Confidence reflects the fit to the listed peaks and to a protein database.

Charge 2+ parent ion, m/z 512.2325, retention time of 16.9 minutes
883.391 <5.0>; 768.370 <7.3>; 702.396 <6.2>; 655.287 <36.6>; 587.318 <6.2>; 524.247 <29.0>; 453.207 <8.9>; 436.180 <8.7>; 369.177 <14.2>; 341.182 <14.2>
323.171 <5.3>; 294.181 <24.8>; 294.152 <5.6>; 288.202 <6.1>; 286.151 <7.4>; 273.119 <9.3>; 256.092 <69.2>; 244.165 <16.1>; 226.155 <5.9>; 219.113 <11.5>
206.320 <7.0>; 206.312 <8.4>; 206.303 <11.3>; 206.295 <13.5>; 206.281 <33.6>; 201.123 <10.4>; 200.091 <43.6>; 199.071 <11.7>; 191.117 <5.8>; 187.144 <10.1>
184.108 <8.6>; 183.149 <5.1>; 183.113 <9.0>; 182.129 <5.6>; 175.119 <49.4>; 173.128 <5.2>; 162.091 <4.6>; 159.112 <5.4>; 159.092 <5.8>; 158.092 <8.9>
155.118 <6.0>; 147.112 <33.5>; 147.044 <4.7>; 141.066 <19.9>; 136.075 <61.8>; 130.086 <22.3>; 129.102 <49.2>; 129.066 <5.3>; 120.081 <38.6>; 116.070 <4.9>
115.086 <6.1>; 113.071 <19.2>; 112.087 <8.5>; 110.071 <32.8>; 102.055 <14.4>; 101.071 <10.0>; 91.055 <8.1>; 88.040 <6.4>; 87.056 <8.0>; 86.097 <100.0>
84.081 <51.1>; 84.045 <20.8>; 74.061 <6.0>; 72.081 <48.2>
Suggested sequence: (+26.02)-GGDLMAYDR - strong
Calculated monoisotopic mass: 1022.4491 Da | Backbone bonds with an ion: 7 of 8 | Protein's organism: Mus musculus | Precursor neutral mass: 1022.450 Da
Annotation:
883.391 <5.0> <y7>; 768.370 <7.3> <y6>; 702.396 <6.2> <unassigned>; 655.287 <36.6> <y5>; 587.318 <6.2> <unassigned>; 524.247 <29.0> <y4>; 453.207 <8.9> <y3>; 436.180 <8.7> <y3-NH3>; 369.177 <14.2> <b4>; 341.182 <14.2> <a4>
323.171 <5.3> <unassigned>; 294.181 <24.8> <unassigned>; 294.152 <5.6> <unassigned>; 288.202 <6.1> <unassigned>; 286.151 <7.4> <unassigned>; 273.119 <9.3> <y2-NH3>; 256.092 <69.2> <b3>; 244.165 <16.1> <unassigned>; 226.155 <5.9> <unassigned>; 219.113 <11.5> <unassigned>
206.320 <7.0> <unassigned>; 206.312 <8.4> <unassigned>; 206.303 <11.3> <unassigned>; 206.295 <13.5> <unassigned>; 206.281 <33.6> <unassigned>; 201.123 <10.4> <unassigned>; 200.091 <43.6> <unassigned>; 199.071 <11.7> <unassigned>; 191.117 <5.8> <unassigned>; 187.144 <10.1> <unassigned>
184.108 <8.6> <unassigned>; 183.149 <5.1> <unassigned>; 183.113 <9.0> <unassigned>; 182.129 <5.6> <unassigned>; 175.119 <49.4> <y1>; 173.128 <5.2> <unassigned>; 162.091 <4.6> <unassigned>; 159.112 <5.4> <unassigned>; 159.092 <5.8> <unassigned>; 158.092 <8.9> <y1-NH3>
155.118 <6.0> <unassigned>; 147.112 <33.5> <unassigned>; 147.044 <4.7> <unassigned>; 141.066 <19.9> <b2>; 136.075 <61.8> <immonium Y>; 130.086 <22.3> <unassigned>; 129.102 <49.2> <unassigned>; 129.066 <5.3> <unassigned>; 120.081 <38.6> <unassigned>; 116.070 <4.9> <unassigned>
115.086 <6.1> <unassigned>; 113.071 <19.2> <a2>; 112.087 <8.5> <immonium R-NH3>; 110.071 <32.8> <unassigned>; 102.055 <14.4> <unassigned>; 101.071 <10.0> <unassigned>; 91.055 <8.1> <unassigned>; 88.040 <6.4> <immonium D>; 87.056 <8.0> <unassigned>; 86.097 <100.0> <immonium L/I>
84.081 <51.1> <unassigned>; 84.045 <20.8> <b1>; 74.061 <6.0> <unassigned>; 72.081 <48.2> <unassigned>

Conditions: Organism: Mus musculus. Recorded for this sample: genotype: wild type; treatment: IgG control pull-down. Proteins were digested with trypsin. Spectra were recorded on Q Exactive using HCD fragmentation.